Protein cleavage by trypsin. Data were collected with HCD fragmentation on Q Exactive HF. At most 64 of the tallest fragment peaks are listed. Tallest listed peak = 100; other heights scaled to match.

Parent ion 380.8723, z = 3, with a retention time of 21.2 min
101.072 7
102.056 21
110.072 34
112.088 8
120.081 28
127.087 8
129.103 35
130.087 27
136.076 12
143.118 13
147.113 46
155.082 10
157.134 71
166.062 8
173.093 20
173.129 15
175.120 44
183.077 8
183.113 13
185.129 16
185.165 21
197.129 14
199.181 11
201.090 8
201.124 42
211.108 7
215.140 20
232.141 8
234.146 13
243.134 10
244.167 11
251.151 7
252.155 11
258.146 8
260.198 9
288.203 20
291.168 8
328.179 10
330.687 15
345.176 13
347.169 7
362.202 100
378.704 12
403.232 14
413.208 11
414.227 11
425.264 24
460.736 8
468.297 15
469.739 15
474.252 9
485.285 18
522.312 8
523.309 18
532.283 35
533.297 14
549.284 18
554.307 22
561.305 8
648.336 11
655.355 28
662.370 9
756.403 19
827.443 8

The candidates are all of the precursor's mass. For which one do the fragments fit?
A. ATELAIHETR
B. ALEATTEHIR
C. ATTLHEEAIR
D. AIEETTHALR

Answer: B (ALEATTEHIR). Matched fragment ions of the b and y series: 4 for A, 11 for B, 3 for C and 5 for D.

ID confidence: 99%
Ion assignments:
175.120 → y1
288.203 → y2
425.264 → y3
554.307 → y4
655.355 → y5
328.179 → y5++
756.403 → y6
378.704 → y6++
827.443 → y7
414.227 → y7++
185.129 → b2
469.739 → y8-H2O++
157.134 → a2
102.056 → E immonium
110.072 → H immonium
112.088 → R-NH3 immonium